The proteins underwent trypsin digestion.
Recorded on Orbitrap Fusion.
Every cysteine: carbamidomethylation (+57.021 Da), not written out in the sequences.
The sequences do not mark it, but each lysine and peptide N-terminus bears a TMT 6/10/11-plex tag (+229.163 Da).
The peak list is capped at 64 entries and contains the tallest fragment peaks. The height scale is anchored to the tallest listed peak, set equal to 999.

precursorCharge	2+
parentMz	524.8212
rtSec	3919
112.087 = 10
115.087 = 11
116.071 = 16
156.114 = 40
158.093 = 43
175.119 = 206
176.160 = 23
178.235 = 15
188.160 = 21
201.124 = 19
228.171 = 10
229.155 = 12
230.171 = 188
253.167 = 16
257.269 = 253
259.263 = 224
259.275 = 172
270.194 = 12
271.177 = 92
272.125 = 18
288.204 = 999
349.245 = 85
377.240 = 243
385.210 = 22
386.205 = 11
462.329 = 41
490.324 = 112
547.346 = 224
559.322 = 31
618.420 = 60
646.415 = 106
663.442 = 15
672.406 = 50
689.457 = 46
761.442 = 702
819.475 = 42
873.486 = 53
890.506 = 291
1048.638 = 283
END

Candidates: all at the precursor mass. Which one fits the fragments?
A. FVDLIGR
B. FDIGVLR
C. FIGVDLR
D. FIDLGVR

FIGVDLR, listed as C. Matching b and y ions: 3 for A, 5 for B, 9 for C and 5 for D.

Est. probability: 99%
Peak assignments: 175.12 -> y1, 288.20 -> y2, 559.32 -> y5, 672.41 -> y6, 377.24 -> b1, 490.32 -> b2, 547.35 -> b3, 646.42 -> b4, 761.44 -> b5, 158.09 -> y1-NH3, 270.19 -> y2-H2O, 271.18 -> y2-NH3, 386.21 -> y3-NH3, 349.25 -> a1, 462.33 -> a2, 618.42 -> a4, 1048.64 -> p, 272.13 -> int GVD, 385.21 -> int IGVD, 112.09 -> R-NH3 immonium, 230.17 -> cleaved tag